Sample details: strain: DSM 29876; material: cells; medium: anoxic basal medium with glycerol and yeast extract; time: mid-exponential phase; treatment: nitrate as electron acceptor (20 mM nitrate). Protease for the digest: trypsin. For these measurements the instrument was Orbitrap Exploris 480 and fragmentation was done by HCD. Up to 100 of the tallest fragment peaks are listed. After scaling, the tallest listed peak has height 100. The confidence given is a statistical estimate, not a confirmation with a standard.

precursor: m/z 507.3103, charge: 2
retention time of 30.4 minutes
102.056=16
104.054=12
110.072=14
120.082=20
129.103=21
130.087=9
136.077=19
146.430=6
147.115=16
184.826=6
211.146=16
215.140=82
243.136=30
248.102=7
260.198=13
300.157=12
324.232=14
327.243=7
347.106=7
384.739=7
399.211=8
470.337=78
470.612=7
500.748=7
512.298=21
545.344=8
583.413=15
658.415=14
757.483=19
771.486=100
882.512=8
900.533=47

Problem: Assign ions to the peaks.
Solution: y1 = 147.115; y2 = 260.198; y4 = 470.337; y7 = 771.486; y8 = 900.533; b2 = 243.136; b3 = 300.157; y1-18 = 129.103; y1-17 = 130.087; y8-18 = 882.512; a2 = 215.140; internal LP = 211.146; internal LPL = 324.232; internal GMLP = 399.211; immonium E = 102.056; immonium M = 104.054

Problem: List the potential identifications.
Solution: {"LEGMLPLIK": 0.99}